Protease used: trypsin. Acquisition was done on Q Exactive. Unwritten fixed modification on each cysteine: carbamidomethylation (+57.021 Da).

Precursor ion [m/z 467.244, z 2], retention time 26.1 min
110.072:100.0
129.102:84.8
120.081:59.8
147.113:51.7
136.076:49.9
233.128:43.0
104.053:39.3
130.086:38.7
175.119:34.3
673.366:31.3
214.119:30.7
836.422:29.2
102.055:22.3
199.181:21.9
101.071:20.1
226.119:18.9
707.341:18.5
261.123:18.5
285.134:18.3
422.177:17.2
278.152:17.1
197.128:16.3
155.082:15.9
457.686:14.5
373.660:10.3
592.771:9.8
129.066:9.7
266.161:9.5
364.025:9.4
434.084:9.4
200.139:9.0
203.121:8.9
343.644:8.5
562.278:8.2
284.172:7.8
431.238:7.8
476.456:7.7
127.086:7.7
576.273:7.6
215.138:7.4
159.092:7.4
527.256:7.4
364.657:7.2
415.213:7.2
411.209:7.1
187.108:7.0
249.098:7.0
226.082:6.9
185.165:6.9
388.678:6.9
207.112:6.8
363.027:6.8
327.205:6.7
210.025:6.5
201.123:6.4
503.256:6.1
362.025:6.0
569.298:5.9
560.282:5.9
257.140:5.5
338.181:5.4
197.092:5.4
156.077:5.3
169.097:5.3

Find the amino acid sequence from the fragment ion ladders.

Precursor m/z 467.244 at 2+ works out to 932.473 Da neutral mass.

y series read C-terminus first; origin at water plus a proton (19.018):
y1 147.113: +128.095 = K
y2 284.172: +137.059 = H
y3 431.238: +147.066 = F
y4 560.282: +129.044 = E
y5 673.366: +113.084 = L/I
y6 836.422: +163.056 = Y
Beyond the last y ion, up to the whole peptide (MH+): 97.06 = P

Result: PYLEFHK, 932.476 Da (calculated). Caveat: nothing in these steps tells L from I.

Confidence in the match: high, 99%
Fragment annotation:
mz,ion
110.072,immonium H
129.102,y(1)-H2O
120.081,immonium F
147.113,y(1)
136.076,immonium Y
233.128,a(2)
130.086,y(1)-NH3
673.366,y(5)
836.422,y(6)
102.055,immonium E
261.123,b(2)
285.134,int(FH)
266.161,y(2)-H2O
284.172,y(2)
431.238,y(3)
560.282,y(4)
257.140,int(FH-CO)